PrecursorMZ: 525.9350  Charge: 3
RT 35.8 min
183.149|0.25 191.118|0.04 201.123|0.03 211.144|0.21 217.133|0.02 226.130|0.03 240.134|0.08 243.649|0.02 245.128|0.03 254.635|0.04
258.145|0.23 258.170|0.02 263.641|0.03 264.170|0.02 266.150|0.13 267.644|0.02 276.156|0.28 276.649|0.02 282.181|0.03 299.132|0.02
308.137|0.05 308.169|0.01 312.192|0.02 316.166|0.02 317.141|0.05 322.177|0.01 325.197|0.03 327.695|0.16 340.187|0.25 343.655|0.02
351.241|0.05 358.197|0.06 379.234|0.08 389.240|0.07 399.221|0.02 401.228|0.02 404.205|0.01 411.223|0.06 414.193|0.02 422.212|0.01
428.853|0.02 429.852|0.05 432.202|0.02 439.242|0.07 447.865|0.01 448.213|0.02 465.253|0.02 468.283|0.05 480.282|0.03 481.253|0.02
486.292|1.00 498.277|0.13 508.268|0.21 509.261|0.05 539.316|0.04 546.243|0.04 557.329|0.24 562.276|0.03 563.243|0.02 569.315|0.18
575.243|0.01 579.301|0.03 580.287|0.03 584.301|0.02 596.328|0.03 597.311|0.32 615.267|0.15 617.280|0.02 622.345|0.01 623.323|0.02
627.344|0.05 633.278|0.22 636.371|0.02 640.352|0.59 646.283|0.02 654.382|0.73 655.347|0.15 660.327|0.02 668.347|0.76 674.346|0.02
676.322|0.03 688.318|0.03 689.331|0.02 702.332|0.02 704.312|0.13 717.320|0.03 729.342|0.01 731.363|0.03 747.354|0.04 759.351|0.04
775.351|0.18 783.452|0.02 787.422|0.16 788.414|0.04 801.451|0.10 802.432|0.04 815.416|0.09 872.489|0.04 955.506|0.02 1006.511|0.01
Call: C(cam)K(cm)VNSGAFPAPIEK (more likely than not)
Matched peaks: y2 at 276.156; y3 at 389.240; y4 at 486.292; y4^2 at 243.649; y5 at 557.329; y6 at 654.382; y6^2 at 327.695; y7 at 801.451; y7^2 at 401.228; y8 at 872.489; y9^2 at 465.253; y2-H2O at 258.145; y4-H2O at 468.283; y5-H2O at 539.316; y6-H2O at 636.371; internal-PAP at 266.150; internal-API at 282.181; internal-AFP at 316.166; internal-PIE-H2O at 322.177; internal-PIE at 340.187; internal-PAPI at 379.234; internal-APIE at 411.223

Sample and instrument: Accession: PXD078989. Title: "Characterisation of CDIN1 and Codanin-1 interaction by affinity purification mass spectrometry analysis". Sampled organism(s): Homo sapiens. The study asks which proteins interact with endogenous CDIN1, a protein mutated in congenital dyserythropoietic anaemia type I, in an erythroid cell line. It also characterises the CDIN1–Codanin-1 complex as an RNA nuclease. Affinity purification mass spectrometry used HUDEP-2 cells with endogenously 3xFLAG-tagged CDIN1, compared against untagged wild-type cells. Experimental condition: strain: HUDEP-2. Enzyme used for proteolysis: trypsin. Fragmentation by HCD; spectra measured on Q Exactive.